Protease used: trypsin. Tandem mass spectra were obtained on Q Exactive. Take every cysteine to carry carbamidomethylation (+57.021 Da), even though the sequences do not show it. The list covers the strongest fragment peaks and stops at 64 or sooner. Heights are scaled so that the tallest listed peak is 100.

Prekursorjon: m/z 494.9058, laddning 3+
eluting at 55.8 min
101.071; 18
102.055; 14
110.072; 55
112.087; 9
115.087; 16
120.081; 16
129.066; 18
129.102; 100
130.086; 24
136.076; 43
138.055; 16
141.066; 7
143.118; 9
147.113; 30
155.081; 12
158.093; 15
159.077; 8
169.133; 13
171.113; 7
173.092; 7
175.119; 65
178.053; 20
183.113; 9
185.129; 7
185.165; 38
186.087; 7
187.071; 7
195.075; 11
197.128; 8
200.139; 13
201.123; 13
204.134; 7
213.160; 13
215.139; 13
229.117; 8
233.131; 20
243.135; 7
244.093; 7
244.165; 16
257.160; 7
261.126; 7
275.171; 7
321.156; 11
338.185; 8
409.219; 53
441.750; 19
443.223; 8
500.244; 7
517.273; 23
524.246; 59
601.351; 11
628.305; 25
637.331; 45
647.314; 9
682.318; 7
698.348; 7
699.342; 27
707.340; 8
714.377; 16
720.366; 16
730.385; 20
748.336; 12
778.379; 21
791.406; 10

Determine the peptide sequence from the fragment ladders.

At charge 3+, a precursor m/z of 494.9058 gives a neutral mass of 1481.696 Da.

y series, read from the C-terminus, starting from water plus a proton (19.018):
y1 175.119: +156.101 = R
y2 338.185: +163.066 = Y
y3 409.219: +71.034 = A
y4 524.246: +115.027 = D
y5 637.331: +113.085 = L/I
Last y ion to MH+: 845.37 = an unassigned stretch

b ladder, read from the N-terminal end, beginning with a proton (1.007):
b2 200.139: +199.132 = possibly A + K (order not shown)
b3 257.160: +57.021 = G
b(n) 443.223: +186.063 = possibly W, or A + D, or E + G (order not shown)
b(n) 500.244: +57.021 = G
b(n) 628.305: +128.061 = Q
b(n) 699.342: +71.037 = A

The complement of y 637.331 lies 147.04 from b 699.342: M(+15.99)

These steps get as far as [gap 199.132]G[gap 186.063]GQAM(+15.99)LDAYR, leaving the gaps open. I and L are not distinguished.

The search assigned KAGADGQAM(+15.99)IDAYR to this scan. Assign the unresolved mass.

The gap of 199.132 is KA, calculated 199.132.
The gap of 186.063 is AD, calculated 186.064.
Total: 1481.693 Da calculated, 1481.696 Da from the precursor.

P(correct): 99%
Fragment ions: y1 = 175.119, y4 = 524.246, y3 = 409.219, y5 = 637.331, Y immonium = 136.076, b8 = 699.342, b7 = 628.305, Q immonium = 101.071, b3-H2O++ = 120.081, y6-CH4SO = 720.366, y1-NH3 = 158.093, b2 = 200.139, y2-NH3 = 321.156, y7-CH4SO = 791.406, b2-NH3 = 183.113, R-NH3 immonium = 112.087, b5 = 443.223, y2 = 338.185, b8-NH3 = 682.318, int. GAD = 244.093, b6 = 500.244, b3 = 257.160